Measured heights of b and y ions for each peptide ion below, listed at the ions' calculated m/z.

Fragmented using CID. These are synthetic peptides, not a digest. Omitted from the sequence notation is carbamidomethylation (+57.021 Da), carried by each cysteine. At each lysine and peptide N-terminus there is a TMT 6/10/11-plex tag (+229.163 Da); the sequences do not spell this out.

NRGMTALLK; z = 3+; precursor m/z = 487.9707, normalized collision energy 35
188.642 [2] y1++
245.184 [2] y2++
250.661 [12] b2++
279.172 [4] b3++
301.726 [3] y3++
344.213 [7] b1
376.276 [100] y1
387.768 [3] y5++
395.216 [23] b5++
430.734 [43] b6++
453.288 [3] y6++
481.799 [9] y7++
489.360 [2] y2
500.314 [3] b2
543.818 [25] b8++
557.336 [2] b3
559.849 [6] y8++
602.444 [40] y3
673.481 [21] y4
688.376 [4] b4
774.529 [7] y5
789.424 [2] b5
860.461 [11] b6
905.569 [2] y6
962.591 [6] y7
973.545 [11] b7
1086.629 [6] b8

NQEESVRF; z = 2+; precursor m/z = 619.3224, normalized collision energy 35
322.187 [5] y2
344.213 [14] b1
421.256 [6] y3
472.272 [28] b2
508.288 [76] y4
536.783 [100] b7++
601.314 [82] b3
637.330 [52] y5
730.357 [98] b4
766.373 [15] y6
817.389 [44] b5
894.432 [14] y7
916.457 [45] b6

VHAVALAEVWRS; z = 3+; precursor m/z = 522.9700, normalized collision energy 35
233.652 [4] b2++
262.151 [7] y2
269.171 [7] b3++
318.705 [29] b4++
329.239 [2] b1
354.224 [100] b5++
410.766 [62] b6++
430.735 [7] y7++
446.284 [64] b7++
448.230 [36] y3
466.298 [18] b2
510.806 [62] b8++
537.335 [4] b3
547.299 [22] y4
560.340 [51] b9++
636.403 [4] b4
653.379 [11] b10++
676.341 [44] y5
707.440 [11] b5
731.430 [16] b11++
747.378 [38] y6
820.524 [4] b6
860.462 [9] y7
931.500 [11] y8